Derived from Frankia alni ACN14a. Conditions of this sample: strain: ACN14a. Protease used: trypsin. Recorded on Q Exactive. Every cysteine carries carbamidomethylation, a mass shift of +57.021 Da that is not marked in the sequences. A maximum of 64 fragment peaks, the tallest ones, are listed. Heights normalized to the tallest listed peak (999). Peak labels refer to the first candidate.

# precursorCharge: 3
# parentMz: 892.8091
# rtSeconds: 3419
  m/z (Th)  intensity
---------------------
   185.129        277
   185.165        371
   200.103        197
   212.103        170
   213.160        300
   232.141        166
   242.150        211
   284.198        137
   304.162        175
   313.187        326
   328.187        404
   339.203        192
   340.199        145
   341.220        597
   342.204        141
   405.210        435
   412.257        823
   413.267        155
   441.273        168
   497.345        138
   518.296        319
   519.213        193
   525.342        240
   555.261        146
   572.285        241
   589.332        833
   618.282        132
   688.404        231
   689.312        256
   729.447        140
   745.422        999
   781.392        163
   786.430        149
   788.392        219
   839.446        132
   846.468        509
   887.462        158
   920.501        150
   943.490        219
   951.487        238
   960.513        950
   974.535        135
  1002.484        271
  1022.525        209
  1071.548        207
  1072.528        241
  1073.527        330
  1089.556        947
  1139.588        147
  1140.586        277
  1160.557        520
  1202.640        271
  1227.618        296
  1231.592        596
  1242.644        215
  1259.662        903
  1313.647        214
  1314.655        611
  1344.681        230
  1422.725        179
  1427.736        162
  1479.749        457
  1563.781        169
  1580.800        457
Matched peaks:
y2	304.162
y3	405.210
y4	518.296
y5	589.332
y6	688.404
y7	745.422
y8	846.468
y9	960.513
y10	1089.556
y11	1202.640
y12	1259.662
y13	1422.725
y14	1479.749
y15	1580.800
b2	213.160
b3	341.220
b4	412.257
b5	525.342
y9-NH3	943.490
y10-H2O	1071.548
y10-NH3	1072.528
y12-NH3	1242.644
y15-NH3	1563.781
a2	185.165
a5	497.345
int AI	185.129
int QA	200.103
int PN	212.103
int LQ	242.150
int VAL	284.198
int LQA	313.187
Peptide call: VLQAIGFGPNVTGYGLENTGVALTER
Confidence: firm
Close rivals: n/a
Formula: C119H190N32O38
Calculated monoisotopic mass: 2675.3919 Da
Intensity explained: 62%
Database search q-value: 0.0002
From protein: Dihydrolipoyl dehydrogenase (lpd, Q0RJR2)
Species: Frankia alni
Precursor neutral mass: 2675.405 Da
Order not shown by the fragments: V1-L2, G6-V11, E25-R26